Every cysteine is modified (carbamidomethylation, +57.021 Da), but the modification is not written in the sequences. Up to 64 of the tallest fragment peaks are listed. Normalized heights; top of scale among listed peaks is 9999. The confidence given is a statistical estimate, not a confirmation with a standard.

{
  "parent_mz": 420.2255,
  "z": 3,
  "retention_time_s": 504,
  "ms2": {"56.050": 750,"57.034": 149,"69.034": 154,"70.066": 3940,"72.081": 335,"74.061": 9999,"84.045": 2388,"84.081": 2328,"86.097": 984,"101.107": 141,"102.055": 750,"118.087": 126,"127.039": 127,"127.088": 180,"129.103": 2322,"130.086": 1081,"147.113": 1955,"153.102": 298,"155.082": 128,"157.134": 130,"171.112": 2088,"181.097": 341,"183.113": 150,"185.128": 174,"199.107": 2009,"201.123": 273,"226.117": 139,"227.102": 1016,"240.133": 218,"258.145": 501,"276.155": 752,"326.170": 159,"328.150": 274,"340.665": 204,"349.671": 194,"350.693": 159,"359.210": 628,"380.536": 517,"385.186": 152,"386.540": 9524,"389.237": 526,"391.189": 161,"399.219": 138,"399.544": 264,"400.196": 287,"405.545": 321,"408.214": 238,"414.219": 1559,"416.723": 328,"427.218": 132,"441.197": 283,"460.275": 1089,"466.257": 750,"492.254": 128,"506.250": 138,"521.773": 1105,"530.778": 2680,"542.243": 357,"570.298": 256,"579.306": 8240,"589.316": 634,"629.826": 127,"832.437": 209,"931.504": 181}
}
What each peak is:
147.113,y1
74.061,y1 2+
276.155,y2
389.237,y3
460.275,y4
589.316,y5
359.210,y6 2+
832.437,y7
416.723,y7 2+
931.504,y8
466.257,y8 2+
530.778,y9 2+
579.306,y10 2+
386.540,y10 3+
199.107,b2
328.150,b3
427.218,b4
542.243,b5
400.196,b7 2+
492.254,b9 2+
129.103,y1-H2O
130.086,y1-NH3
258.145,y2-H2O
350.693,y6-NH3 2+
408.214,y7-NH3 2+
521.773,y9-H2O 2+
570.298,y10-H2O 2+
181.097,b2-H2O
391.189,b7-H2O 2+
171.112,a2
414.219,prec-H2O 3+
629.826,prec 2+
157.134,int(AL-CO)
185.128,int(AL)
227.102,int(PE)
326.170,int(PEV)
441.197,int(PEVD)
70.066,P immonium
72.081,V immonium
84.045,E-H2O immonium
84.081,K-NH3 immonium
86.097,L/I immonium
101.107,K immonium
102.055,E immonium
Peptide call: TPEVDKEALEK
How sure: secure, 99%
Alternatives: none
Molecular formula: C54H91N13O21
Precursor mass error: +7.5 ppm
Share of listed intensity explained: 93%
Backbone bonds with an ion: 10 of 10

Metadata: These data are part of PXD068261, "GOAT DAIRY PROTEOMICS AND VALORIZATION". The sample was sourced from Capra hircus. Recorded for this sample: strain: Murciano-Granadina; material: mature milk whey; time: full lactation; method: reversed-phase LC-MS/MS, positive mode, Q-TOF. Enzymatic digestion was performed using trypsin.